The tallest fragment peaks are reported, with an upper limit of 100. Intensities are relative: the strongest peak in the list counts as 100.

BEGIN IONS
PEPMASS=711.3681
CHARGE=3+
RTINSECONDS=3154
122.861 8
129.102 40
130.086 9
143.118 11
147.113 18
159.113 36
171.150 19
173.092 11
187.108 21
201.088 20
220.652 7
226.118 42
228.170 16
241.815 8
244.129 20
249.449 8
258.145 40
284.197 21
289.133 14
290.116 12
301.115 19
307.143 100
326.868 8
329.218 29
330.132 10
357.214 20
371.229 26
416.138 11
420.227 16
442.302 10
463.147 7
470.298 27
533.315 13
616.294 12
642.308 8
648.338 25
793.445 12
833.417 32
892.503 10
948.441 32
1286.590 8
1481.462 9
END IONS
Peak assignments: 147.113 -> y1 +K | 307.143 -> y2 +C[Carbamidomethyl] | 420.227 -> y3 +I | 533.315 -> y4 +L | 648.338 -> y5 +D | 833.417 -> y7 +GQ | 948.441 -> y8 +D | 187.108 -> b2 +VS | 244.129 -> b3 +G | 357.214 -> b4 +L | 470.298 -> b5 +L | 129.102 -> y1-H2O | 130.086 -> y1-NH3 | 289.133 -> y2-H2O | 290.116 -> y2-NH3 | 226.118 -> b3-H2O | 159.113 -> a2 | 329.218 -> a4 | 442.302 -> a5 | 228.170 -> int(VK) | 258.145 -> int(KE) | 284.197 -> int(GLL) | 301.115 -> int(DGQ) | 371.229 -> int(SGLL) | 416.138 -> int(DGQD)
Candidate: VSGLLVKEGDSVDGQDLIC[Carbamidomethyl]K (confidence 99%)
Formula: C90H154N24O33S
Matched intensity: 78%
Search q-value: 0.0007
Source protein: Pyruvate carboxylase (KXV57_001557, A0A8H4IDC9)
Organism: Aspergillus fumigatus
Measured neutral mass: 2131.082 Da
Residues the ladder does not order: V1-S2, V6-V12, G14-Q15

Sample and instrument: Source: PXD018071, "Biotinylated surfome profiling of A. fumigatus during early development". The analysed material came from Aspergillus fumigatus CEA10. Recorded for this sample: strain: CEA10; extract: SDS buffer extract. For digestion, trypsin was used. Instrument for these spectra: Q Exactive HF.